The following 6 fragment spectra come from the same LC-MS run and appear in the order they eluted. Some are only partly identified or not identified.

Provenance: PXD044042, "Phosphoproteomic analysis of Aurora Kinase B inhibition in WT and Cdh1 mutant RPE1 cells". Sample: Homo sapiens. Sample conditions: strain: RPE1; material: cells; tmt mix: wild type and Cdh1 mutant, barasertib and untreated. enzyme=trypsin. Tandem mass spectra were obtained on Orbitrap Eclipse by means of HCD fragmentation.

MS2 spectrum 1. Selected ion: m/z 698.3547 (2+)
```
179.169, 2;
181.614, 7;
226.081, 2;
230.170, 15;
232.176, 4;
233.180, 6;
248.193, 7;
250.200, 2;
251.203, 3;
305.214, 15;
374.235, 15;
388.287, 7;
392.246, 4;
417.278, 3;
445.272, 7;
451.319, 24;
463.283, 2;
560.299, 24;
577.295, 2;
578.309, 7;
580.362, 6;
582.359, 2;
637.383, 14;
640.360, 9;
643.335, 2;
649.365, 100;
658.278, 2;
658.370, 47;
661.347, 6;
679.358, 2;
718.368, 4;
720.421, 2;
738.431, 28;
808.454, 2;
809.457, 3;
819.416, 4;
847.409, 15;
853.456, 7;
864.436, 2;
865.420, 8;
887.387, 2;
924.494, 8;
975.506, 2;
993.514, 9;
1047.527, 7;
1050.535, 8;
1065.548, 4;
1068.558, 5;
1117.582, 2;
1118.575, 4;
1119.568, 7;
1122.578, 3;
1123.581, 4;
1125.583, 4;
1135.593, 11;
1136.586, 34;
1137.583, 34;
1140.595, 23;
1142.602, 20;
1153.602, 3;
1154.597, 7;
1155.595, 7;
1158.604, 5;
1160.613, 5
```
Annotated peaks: 451.319 y1, 580.362 y2, 637.383 y3, 738.431 y4, 853.456 y5, 924.494 y6, 658.278 b3, 720.421 y4-H2O, 445.272 b2-H3PO4, 560.299 b3-H3PO4, 661.347 b4-H3PO4, 718.368 b5-H3PO4, 847.409 b6-H3PO4, 649.365 p-H3PO4++, 305.214 whole tag
Top hit: (tmtpro)-S(ph)ADTGEK(tmtpro)
Est. probability: 99%
Modifications: a TMTpro tag on the N-terminus, phosphorylation on S1 and a TMTpro tag on K7
Precursor mass error: +0.6 ppm
Protein: Intermembrane lipid transfer protein VPS13C (VPS13C, Q709C8)
Taxon: Homo sapiens
Residues the ladder does not order: none

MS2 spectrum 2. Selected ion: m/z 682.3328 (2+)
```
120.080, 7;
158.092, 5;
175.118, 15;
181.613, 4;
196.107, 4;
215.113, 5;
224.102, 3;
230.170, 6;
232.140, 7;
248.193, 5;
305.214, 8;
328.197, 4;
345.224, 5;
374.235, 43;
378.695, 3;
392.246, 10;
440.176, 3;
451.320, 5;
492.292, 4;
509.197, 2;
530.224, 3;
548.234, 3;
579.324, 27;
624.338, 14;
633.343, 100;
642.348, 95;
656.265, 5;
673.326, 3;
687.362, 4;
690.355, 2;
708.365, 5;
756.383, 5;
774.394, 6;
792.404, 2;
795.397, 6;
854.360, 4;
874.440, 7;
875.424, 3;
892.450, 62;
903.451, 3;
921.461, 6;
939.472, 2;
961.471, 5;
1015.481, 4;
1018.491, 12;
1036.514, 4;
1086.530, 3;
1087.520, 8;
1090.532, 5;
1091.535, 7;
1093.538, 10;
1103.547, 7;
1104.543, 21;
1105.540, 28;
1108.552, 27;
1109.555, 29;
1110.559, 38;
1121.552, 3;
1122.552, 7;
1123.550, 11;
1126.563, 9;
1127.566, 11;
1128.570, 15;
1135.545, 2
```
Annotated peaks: 175.118 y1, 232.140 y2, 345.224 y3, 492.292 y4, 579.324 y5, 708.365 y6, 795.397 y7, 892.450 y8, 158.092 y1-NH3, 215.113 y2-NH3, 328.197 y3-NH3, 690.355 y6-H2O, 874.440 y8-H2O, 875.424 y8-NH3, 687.362 b4-H3PO4, 774.394 b5-H3PO4, 854.360 b5-H2O, 921.461 b6-H3PO4, 633.343 p-H3PO4++, 673.326 p-H2O++, 548.234 internal PSESF, 120.080 imm F, 305.214 whole tag
Top hit: (tmtpro)-S(ph)PSESFIGR
Est. probability: 99%
Modifications: a TMTpro tag on the N-terminus and phosphorylation on S1
Precursor mass error: +0.4 ppm
Protein: Serine/threonine-protein kinase D1 (PRKD1, Q15139)
Taxon: Homo sapiens
Residues the ladder does not order: none

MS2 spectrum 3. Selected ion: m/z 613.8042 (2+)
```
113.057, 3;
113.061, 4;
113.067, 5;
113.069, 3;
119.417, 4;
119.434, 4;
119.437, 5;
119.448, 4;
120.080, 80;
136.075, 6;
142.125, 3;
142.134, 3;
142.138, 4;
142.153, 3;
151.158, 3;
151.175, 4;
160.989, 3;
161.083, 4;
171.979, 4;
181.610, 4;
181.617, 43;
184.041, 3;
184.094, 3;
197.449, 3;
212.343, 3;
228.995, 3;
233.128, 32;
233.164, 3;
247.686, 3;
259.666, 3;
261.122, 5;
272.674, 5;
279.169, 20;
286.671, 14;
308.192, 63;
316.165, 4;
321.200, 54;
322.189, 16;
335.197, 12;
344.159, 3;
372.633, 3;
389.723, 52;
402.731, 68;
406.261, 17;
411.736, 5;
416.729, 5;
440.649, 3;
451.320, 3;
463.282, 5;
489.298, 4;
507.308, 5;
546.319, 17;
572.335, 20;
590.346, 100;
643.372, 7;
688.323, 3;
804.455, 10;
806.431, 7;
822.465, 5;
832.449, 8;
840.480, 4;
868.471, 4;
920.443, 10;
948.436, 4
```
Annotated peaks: 279.169 y2, 406.261 b1, 507.308 b2, 688.323 b3, 948.436 b5, 489.298 b2-H2O, 590.346 b3-H3PO4, 920.443 a5, 120.080 imm F, 136.075 imm Y
Top hit: (tmtpro)-TTT(ph)PYFL
Est. probability: 95%
Modifications: a TMTpro tag on the N-terminus and phosphorylation on T3
Precursor mass error: -1.5 ppm
Protein: Serine/threonine-protein phosphatase 6 catalytic subunit (PPP6C, O00743)
Taxon: Homo sapiens
Residues the ladder does not order: P4-Y5, F6-L7

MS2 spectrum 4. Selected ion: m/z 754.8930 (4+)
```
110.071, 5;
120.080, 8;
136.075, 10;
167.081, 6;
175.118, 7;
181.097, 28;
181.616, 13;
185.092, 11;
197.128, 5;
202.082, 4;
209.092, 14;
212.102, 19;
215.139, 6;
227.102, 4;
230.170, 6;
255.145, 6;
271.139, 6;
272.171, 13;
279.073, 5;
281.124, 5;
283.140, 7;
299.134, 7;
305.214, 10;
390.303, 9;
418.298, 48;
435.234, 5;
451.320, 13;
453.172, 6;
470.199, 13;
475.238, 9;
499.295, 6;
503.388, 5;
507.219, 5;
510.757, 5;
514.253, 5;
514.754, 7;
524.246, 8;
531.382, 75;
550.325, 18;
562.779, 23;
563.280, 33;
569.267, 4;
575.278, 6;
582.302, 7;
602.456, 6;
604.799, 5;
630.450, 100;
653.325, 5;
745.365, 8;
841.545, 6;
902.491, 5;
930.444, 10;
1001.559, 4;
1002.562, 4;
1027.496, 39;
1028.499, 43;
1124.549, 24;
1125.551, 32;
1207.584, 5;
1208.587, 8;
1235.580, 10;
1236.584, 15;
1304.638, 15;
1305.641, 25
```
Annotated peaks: 175.118 y1, 272.171 y2, 435.234 y3, 582.302 y4, 745.365 y5, 930.444 y7, 1027.496 y8, 514.253 y8++, 1124.549 y9, 562.779 y9++, 418.298 b1, 531.382 b2, 630.450 b3, 841.545 b5, 255.145 y2-NH3, 283.140 y4-NH3++, 1207.584 y10-H3PO4, 1304.638 y11-H3PO4, 390.303 a1, 503.388 a2, 602.456 a3, 197.128 internal VP, 202.082 internal NS, 212.102 internal PN, 215.139 internal IT, 271.139 internal NGV, 279.073 internal PT(ph), 281.124 internal PNS-H2O, 299.134 internal PNS, 470.199 internal PNSNG, 569.267 internal PNSNGV, 120.080 imm F, 136.075 imm Y, 305.214 whole tag, 1028.499 y8 isotope, 1125.551 y9 isotope
Top hit: (tmtpro)-LIVPNSNGVITTTPT(ph)PPGQYFYPR
Est. probability: 85%
Could also be: (tmtpro)-LIVPNSNGVITTT(ph)PTPPGQYFYPR [5%]
These differ only in where the modification sits.
Modifications: a TMTpro tag on the N-terminus and phosphorylation on T15
Precursor mass error: -0.1 ppm
Protein: Transcription factor JunB (JUNB, P17275)
Taxon: Homo sapiens
Residues the ladder does not order: P4-N5, S6-T15, G18-Q19

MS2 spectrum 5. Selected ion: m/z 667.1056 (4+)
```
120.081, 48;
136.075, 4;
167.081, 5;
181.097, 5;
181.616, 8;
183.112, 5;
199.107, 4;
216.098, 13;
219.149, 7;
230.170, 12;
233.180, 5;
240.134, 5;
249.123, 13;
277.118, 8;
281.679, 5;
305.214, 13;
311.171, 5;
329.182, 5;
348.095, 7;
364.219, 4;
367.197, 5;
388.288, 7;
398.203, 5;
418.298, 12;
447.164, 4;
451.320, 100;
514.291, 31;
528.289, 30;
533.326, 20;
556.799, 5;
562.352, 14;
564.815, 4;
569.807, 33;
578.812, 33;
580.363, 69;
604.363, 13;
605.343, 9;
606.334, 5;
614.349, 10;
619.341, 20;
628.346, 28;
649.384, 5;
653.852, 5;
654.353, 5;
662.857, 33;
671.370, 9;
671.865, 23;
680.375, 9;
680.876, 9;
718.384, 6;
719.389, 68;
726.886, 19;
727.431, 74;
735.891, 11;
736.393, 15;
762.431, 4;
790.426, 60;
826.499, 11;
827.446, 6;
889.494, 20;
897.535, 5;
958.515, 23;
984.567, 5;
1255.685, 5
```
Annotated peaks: 451.320 y1, 580.363 y2, 727.431 y3, 364.219 y3++, 826.499 y4, 897.535 y5, 984.567 y6, 418.298 b1, 533.326 b2, 604.363 b3, 719.389 b4, 790.426 b5, 889.494 b6, 562.352 y2-H2O, 281.679 y2-H2O++, 958.515 b7-H3PO4, 1255.685 b10-H3PO4, 762.431 a5, 181.097 internal PT-H2O, 199.107 internal PT, 216.098 internal SQ, 249.123 internal FE-CO, 277.118 internal FE, 311.171 internal SQL-H2O, 329.182 internal SQL, 120.081 imm F, 305.214 whole tag
Top hit: (tmtpro)-LDADAVS(ph)PTVSQLSAVFEK(tmtpro)
Est. probability: 98%
Modifications: a TMTpro tag on the N-terminus, phosphorylation on S7 and a TMTpro tag on K19
Precursor mass error: +0.9 ppm
Protein: Neurabin-2 (PPP1R9B, Q96SB3)
Taxon: Homo sapiens
Residues the ladder does not order: S7-L13

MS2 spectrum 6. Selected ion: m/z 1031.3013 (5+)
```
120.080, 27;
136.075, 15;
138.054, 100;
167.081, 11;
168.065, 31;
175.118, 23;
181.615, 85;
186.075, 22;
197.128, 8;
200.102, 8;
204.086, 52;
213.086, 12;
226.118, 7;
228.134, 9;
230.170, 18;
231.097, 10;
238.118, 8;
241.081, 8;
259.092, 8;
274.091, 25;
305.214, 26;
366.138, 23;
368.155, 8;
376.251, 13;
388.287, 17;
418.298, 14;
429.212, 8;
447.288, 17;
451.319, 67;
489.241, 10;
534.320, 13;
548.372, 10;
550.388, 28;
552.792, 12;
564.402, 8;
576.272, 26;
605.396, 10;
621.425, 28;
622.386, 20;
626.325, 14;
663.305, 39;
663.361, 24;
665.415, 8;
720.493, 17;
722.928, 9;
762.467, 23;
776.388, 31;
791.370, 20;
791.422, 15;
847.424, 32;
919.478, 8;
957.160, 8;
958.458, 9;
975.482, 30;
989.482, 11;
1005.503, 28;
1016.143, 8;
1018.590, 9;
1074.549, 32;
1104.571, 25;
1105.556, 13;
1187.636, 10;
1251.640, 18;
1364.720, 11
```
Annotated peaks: 175.118 y1, 489.241 y4, 576.272 y5, 663.305 y6, 776.388 y7, 847.424 y8, 975.482 y9, 1074.549 y10, 1187.636 y11, 376.251 b1, 447.288 b2, 534.320 b3, 663.361 b4, 791.422 b5, 919.478 b6, 958.458 y9-NH3, 120.080 imm F, 136.075 imm Y, 305.214 whole tag
Top hit: (tmtpro)-AASEQQADTSGGDS(ph)PK(tmtpro)DESK(tmtpro)PPFS(ph)YAQLIVQAISSAQDR
Est. probability: 20%
Could also be: (tmtpro)-AASEQQADTSGGDS(ph)PK(tmtpro)DES(ph)K(tmtpro)PPFSYAQLIVQAISSAQDR [15%]; (tmtpro)-AASEQQADTS(ph)GGDS(ph)PK(tmtpro)DESK(tmtpro)PPFSYAQLIVQAISSAQDR [15%]; (tmtpro)-AASEQQADTSGGDS(ph)PK(tmtpro)DESK(tmtpro)PPFSY(ph)AQLIVQAISSAQDR [5%]
These differ only in where the modification sits.